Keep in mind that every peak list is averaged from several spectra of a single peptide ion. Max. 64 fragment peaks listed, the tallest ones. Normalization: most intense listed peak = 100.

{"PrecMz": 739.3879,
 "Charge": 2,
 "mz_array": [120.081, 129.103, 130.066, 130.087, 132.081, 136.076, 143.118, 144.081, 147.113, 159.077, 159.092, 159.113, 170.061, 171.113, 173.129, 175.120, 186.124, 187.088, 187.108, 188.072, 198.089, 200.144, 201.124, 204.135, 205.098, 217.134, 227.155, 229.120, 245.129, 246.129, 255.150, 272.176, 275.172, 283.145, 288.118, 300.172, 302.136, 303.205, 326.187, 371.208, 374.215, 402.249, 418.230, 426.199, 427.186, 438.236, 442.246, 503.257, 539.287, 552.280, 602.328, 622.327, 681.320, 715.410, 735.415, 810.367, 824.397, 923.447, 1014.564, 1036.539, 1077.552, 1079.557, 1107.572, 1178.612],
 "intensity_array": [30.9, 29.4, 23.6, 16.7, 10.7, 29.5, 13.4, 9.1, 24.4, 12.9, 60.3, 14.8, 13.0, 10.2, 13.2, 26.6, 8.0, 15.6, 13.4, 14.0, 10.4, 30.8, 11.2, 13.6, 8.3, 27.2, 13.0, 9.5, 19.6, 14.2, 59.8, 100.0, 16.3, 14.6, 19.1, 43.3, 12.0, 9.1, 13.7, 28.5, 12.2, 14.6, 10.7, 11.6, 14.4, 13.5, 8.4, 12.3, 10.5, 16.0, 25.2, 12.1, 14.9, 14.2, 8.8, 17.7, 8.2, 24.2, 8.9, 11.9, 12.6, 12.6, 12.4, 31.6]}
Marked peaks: y1 at 147.113, y2 at 204.135, y3 at 275.172, y4 at 438.236, y5 at 552.280, y6 at 681.320, y7 at 810.367, y8 at 923.447, y9 at 1036.539, y10 at 1107.572, y11 at 1178.612, b2 at 300.172, b3 at 371.208, b4 at 442.246, y1-H2O at 129.103, y1-NH3 at 130.087, y2-H2O at 186.124, y2-NH3 at 187.108, a2 at 272.176, Y immonium at 136.076, W immonium at 159.092
Proposed peptide: WLAALLEENYAGK (0.99)
Modified residues: none
Explained intensity: 44%
Bond coverage: 11 of 12
Residues the ladder does not order: W1-L2

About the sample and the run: Biological source: Escherichia coli. Fragmented using HCD.